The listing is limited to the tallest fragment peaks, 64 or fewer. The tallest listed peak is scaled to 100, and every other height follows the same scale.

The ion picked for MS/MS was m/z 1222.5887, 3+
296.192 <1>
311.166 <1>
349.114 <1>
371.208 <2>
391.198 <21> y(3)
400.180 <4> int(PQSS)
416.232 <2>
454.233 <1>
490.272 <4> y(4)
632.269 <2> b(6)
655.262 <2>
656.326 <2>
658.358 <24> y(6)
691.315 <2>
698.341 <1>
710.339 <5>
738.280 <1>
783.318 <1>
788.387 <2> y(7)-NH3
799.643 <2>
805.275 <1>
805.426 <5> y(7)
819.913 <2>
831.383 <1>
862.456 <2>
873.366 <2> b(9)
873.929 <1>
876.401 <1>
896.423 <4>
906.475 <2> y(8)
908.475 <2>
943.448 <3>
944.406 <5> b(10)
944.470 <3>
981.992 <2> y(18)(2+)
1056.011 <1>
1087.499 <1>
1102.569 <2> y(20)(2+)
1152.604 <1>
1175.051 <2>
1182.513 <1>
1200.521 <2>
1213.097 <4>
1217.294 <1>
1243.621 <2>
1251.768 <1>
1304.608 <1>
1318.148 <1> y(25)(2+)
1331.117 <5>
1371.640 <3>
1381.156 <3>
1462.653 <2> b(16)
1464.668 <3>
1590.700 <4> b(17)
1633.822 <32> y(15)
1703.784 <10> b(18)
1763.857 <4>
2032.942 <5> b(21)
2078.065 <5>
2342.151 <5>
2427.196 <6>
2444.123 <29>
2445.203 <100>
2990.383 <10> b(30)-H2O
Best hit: VDGLC(+57.02)SPGSASSSSAVQISLEPQSSQTVTFPAVPM(+15.99)K
Confidence: 0.90
Not ruled out: none in contention
Error: -4.3 ppm
Backbone bonds with an ion: 13 of 35
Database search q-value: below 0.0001
Neutral mass: 3664.744 Da
Order not shown by the fragments: V1-S6, P7-S9, S12-V16, S19-E21, P22-V28, P31-A32, P34-K36

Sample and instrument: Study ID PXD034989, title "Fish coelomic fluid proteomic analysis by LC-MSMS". Digested with trypsin. Instrument: timsTOF Pro.